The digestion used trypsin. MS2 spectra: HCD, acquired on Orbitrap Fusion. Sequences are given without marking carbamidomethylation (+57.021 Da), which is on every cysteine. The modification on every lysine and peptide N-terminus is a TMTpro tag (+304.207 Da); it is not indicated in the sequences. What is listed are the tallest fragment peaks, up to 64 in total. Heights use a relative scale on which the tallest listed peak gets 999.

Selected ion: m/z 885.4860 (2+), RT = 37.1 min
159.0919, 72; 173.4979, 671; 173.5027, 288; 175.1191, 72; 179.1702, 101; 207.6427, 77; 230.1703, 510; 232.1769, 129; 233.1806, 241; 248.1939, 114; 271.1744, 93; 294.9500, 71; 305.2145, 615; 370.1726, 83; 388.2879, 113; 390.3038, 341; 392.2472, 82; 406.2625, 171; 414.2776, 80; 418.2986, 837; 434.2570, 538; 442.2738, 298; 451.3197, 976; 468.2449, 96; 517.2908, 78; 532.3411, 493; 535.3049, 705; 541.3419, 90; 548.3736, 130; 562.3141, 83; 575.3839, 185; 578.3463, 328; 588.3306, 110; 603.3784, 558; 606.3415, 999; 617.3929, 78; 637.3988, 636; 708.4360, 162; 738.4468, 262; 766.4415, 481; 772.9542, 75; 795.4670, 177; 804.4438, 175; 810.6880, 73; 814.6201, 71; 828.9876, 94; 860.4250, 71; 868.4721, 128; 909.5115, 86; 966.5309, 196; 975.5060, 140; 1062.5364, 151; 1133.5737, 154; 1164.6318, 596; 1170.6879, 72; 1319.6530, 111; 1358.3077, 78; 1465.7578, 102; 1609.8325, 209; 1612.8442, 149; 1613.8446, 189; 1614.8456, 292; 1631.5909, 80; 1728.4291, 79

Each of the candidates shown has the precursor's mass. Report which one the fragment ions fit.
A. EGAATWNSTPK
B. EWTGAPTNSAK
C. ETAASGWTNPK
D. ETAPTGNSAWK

The answer is D.

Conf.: 99%
Assigned peaks: 159.0919 is immonium W, 305.2145 is cleaved tag, 370.1726 is int(PTGN), 406.2625 is a1+, 434.2570 is b1+, 451.3197 is y1+, 517.2908 is b2-H2O+, 535.3049 is b2+, 578.3463 is a3+, 588.3306 is b3-H2O+, 606.3415 is b3+, 637.3988 is y2+, 708.4360 is y3+, 795.4670 is y4+, 804.4438 is b5+, 909.5115 is y5+, 966.5309 is y6+, 975.5060 is b7+, 1062.5364 is b8+, 1133.5737 is b9+, 1164.6318 is y8+, 1319.6530 is b10+